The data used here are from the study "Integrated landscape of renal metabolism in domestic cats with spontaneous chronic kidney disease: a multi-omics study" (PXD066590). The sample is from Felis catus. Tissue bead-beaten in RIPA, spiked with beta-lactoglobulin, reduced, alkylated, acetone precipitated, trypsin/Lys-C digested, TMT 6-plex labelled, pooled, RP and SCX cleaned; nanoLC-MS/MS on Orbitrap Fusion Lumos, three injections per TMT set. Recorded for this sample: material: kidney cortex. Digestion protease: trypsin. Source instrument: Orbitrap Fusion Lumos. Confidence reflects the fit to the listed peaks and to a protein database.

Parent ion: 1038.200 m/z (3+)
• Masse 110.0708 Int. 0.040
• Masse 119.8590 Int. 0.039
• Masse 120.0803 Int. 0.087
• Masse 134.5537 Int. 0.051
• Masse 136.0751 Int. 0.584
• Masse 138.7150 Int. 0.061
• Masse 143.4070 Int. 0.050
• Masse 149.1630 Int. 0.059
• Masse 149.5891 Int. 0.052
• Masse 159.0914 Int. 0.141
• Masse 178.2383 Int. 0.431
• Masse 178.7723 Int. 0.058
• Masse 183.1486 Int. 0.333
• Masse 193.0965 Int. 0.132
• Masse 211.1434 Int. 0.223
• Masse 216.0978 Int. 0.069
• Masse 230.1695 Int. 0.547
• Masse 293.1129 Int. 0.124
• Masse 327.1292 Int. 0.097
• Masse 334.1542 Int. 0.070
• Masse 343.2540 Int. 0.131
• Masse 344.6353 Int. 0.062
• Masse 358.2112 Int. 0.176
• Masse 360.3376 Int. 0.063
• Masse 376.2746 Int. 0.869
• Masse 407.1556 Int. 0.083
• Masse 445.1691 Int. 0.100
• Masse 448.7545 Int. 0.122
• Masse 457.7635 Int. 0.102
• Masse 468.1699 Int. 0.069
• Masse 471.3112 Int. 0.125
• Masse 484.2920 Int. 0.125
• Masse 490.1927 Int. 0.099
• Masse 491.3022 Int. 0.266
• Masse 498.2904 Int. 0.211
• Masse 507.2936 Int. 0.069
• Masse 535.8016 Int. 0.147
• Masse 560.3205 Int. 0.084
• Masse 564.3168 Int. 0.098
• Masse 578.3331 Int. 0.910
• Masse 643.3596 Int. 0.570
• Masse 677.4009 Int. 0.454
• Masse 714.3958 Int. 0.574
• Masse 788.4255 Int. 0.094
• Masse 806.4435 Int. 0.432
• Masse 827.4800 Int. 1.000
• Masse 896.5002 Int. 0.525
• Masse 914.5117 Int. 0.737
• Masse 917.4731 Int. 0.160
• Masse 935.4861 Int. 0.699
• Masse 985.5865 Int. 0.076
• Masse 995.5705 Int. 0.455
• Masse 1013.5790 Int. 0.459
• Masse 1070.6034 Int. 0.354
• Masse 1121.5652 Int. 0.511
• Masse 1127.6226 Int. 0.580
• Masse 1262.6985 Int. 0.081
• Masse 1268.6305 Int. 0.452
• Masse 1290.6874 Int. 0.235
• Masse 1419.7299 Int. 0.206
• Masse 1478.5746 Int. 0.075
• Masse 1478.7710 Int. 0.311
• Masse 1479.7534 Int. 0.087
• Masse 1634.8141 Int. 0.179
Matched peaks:
ion	m/z
y1 +K[TMT6plex]	376.2746
y2 +D	491.3022
y3 +S	578.3331
y4 +V	677.4009
y5 +E	806.4435
y6 +E	935.4861
y7 +W	1121.5652
y8 +F	1268.6305
y10 +PI	1478.7710
b1 +[TMT6plex]-L	343.2540
b2 +Q	471.3112
b4 +GD	643.3596
b5 +A	714.3958
b6 +L	827.4800
b7 +S	914.5117
b8 +V	1013.5790
b9 +G	1070.6034
b10 +G	1127.6226
b11 +Y	1290.6874
b12 +E	1419.7299
b14 +TN	1634.8141
y3-H2O	560.3205
y5-H2O	788.4255
y6-H2O	917.4731
b7-H2O	896.5002
b8-H2O	995.5705
a8	985.5865
a11	1262.6985
internal-PI-CO	183.1486
internal-PI	211.1434
internal-TN	216.0978
internal-YE	293.1129
internal-FW	334.1542
internal-PIF	358.2112
internal-GGYE	407.1556
internal-WEE	445.1691
F immonium	120.0803
Y immonium	136.0751
W immonium	159.0914
tag ion	230.1695
Hits:
1) [TMT6plex]-LQGDALSVGGYETNPIFWEEVSDK[TMT6plex] (almost certain)
PTMs: a TMT 6/10/11-plex tag on the N-terminus and a TMT 6/10/11-plex tag on K24; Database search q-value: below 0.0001; From protein: Sarcosine dehydrogenase (SARDH, A0ABI7VTS0); Residues: 391-414; Species: Felis catus; Neutral mass: 3111.578 Da; Order not fixed by the main ion series: G3-D4, T13-N14, P15-I16